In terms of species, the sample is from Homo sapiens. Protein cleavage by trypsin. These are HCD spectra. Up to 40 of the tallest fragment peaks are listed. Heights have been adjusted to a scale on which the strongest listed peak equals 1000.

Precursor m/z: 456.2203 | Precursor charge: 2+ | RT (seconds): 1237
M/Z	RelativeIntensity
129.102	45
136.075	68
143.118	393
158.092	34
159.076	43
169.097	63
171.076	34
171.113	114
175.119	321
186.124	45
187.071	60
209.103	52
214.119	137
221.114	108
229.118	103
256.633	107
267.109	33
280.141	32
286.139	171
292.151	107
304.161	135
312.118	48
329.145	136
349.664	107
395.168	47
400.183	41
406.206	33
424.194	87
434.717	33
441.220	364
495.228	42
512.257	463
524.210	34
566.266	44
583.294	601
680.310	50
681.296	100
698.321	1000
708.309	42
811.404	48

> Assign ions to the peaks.
y6+ (698.321), y5+ (583.294), y4+ (512.257), y3+ (441.220), y1+ (175.119), b2+ (214.119), b3+ (329.145), y2+ (304.161), y4++ (256.633), y6++ (349.664), y5++ (292.151), internal LD (229.118), y6-NH3+ (681.296), y3-NH3+ (424.194), internal DA (187.071), internal AH (209.103), y6-H2O+ (680.310), y7+ (811.404), internal DAAH (395.168), a2+ (186.124), y5-NH3+ (566.266), internal DA-CO (159.076), y4-NH3+ (495.228), b4+ (400.183), y1-NH3+ (158.092), internal HE (267.109), y7++ (406.206), internal AAH (280.141)

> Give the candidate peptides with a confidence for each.
[+43.0058]-GLDAAHER
Est. probability: 99%

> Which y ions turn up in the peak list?
y1, y2, y3, y4, y5, y6 and y7.

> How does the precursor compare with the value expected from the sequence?
Using the theoretical m/z of 456.2201, one obtains an error of +0.4 ppm.

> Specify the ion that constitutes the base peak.
It is y6+ at m/z 698.321: the last 6 residues (DAAHER), charge 1+.